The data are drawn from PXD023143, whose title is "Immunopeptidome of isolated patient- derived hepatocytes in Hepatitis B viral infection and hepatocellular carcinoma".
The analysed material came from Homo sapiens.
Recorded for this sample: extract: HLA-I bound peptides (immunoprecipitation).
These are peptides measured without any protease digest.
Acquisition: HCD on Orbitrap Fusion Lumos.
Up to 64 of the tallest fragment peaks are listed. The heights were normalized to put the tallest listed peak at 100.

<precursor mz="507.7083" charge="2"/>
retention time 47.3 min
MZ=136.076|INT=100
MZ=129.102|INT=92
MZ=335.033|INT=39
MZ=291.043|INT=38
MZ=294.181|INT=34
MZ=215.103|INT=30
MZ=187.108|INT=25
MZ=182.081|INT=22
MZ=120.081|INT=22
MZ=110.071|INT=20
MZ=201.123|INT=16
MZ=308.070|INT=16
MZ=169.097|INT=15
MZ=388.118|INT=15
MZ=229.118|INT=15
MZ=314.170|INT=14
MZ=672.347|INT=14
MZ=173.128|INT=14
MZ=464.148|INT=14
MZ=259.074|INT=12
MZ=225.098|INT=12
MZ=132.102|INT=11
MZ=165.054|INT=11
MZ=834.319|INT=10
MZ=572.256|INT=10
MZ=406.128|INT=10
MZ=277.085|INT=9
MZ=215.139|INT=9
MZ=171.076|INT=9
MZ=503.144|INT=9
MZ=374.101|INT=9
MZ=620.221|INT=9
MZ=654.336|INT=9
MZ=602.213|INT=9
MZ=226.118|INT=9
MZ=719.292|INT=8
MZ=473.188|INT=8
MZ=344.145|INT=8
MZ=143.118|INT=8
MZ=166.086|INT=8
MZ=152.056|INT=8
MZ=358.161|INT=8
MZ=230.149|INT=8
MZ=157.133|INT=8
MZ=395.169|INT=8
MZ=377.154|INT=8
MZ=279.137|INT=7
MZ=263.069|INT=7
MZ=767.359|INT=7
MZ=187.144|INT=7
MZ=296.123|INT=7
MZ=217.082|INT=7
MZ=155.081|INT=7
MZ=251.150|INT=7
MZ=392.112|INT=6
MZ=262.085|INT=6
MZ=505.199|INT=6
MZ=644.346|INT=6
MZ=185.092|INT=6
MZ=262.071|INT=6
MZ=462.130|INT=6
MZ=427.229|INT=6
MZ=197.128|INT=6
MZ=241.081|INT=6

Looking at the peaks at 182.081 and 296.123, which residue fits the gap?
Measured gap 114.042 versus residue mass 114.043: a match to asparagine (N).

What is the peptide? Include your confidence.
VDVEEM[+15.9949]NY (very strong, 99%)

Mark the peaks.
136.076 -> Imm-Y, 182.081 -> y1, 187.108 -> a2, 215.103 -> b2, 296.123 -> y2, 314.170 -> b3, 344.145 -> int. DVE, 358.161 -> int. VEE, 388.118 -> int. EEM[+15.9949]-H2O, 406.128 -> int. EEM[+15.9949], 473.188 -> int. DVEE, 505.199 -> int. VEEM[+15.9949], 572.256 -> b5, 719.292 -> b6

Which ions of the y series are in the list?
y1 and y2.

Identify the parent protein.
Long-chain-fatty-acid--CoA ligase 1 (ACSL1, P33121), residues 492 to 499.